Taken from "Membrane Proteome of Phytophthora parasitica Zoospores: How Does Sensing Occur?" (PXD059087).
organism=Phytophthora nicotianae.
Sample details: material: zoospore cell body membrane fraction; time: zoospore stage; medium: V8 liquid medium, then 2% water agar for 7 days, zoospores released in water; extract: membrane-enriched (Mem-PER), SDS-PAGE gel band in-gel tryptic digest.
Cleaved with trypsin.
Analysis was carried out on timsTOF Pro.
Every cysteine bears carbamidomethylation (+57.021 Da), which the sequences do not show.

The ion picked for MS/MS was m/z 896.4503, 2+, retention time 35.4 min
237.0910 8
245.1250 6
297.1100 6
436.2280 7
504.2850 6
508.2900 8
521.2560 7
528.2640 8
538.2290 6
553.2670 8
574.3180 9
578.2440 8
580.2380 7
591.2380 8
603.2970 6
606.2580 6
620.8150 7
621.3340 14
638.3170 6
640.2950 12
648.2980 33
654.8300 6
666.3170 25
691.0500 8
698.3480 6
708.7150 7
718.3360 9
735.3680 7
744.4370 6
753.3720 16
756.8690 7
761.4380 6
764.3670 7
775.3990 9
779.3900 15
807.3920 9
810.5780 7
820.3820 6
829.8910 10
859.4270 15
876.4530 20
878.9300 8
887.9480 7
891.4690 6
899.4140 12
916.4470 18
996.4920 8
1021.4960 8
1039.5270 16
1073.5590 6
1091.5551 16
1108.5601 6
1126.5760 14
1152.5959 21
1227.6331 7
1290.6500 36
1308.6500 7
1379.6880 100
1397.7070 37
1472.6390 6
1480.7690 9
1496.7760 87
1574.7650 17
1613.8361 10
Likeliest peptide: VYGSGTTPLYLSSAVNY
Confidence: near certain
Chemical formula: C82H122N18O27
Calculated monoisotopic mass: 1790.8727 Da
Matched intensity: 56%
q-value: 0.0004
Termini: one end was not made by the enzyme
Residues the ladder does not order: V1-T6, P8-L9, S13-A14, N16-Y17
Fragment annotation: 245.13 is b2-H2O, 553.27 is y5, 638.32 is a7, 640.30 is y6, 648.30 is b7-H2O, 666.32 is b7, 735.37 is y7-H2O, 753.37 is y7, 876.45 is b9, 887.95 is p-NH3++, 899.41 is y8-NH3, 916.45 is y8, 1021.50 is b10-H2O, 1039.53 is b10, 1108.56 is y10-H2O, 1126.58 is y10, 1152.60 is b11, 1227.63 is y11, 1308.65 is b13-H2O, 1379.69 is b14-H2O, 1397.71 is b14, 1496.78 is b15